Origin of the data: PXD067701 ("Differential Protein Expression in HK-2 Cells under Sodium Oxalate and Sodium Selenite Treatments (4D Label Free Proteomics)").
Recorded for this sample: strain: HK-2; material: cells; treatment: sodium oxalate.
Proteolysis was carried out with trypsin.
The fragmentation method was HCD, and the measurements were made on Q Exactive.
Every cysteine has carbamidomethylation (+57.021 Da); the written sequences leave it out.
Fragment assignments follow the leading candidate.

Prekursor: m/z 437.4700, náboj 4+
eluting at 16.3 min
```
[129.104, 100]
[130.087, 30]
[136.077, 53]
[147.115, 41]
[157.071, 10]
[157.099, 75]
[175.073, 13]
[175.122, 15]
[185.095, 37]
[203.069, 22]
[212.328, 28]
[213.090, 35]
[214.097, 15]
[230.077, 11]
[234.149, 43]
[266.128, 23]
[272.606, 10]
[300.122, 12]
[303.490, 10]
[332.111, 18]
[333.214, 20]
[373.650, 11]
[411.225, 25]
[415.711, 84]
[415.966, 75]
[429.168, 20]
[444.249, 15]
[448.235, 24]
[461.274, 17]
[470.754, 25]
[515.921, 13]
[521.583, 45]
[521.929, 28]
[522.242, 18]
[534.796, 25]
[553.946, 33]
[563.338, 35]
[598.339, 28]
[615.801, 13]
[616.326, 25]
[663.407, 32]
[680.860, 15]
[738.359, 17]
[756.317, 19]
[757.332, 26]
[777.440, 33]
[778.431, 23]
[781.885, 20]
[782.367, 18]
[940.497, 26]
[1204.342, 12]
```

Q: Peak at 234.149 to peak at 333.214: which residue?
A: Difference 99.065, in line with valine (V) (residue mass 99.068).

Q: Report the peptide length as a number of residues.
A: Length: 15 residues.

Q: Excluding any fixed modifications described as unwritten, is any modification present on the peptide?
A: None.

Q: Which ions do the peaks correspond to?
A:
147.115 y1
234.149 y2
333.214 y3
461.274 y4
598.339 y5
940.497 y8
470.754 y8++
534.796 y9++
616.326 y10++
411.225 y10+++
680.860 y11++
738.359 y12++
781.885 y13++
521.583 y13+++
553.946 y14+++
415.711 y14++++
185.095 b2
129.104 y1-H2O
130.087 y1-NH3
444.249 y4-NH3
157.099 a2
175.073 int(SD-CO)
203.069 int(SD)
266.128 int(HQ)
300.122 int(PSD)
332.111 int(SDE)
429.168 int(PSDE)
136.077 imm Y

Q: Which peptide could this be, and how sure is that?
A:
1) SPSDEYKDNLHQVSK | almost certain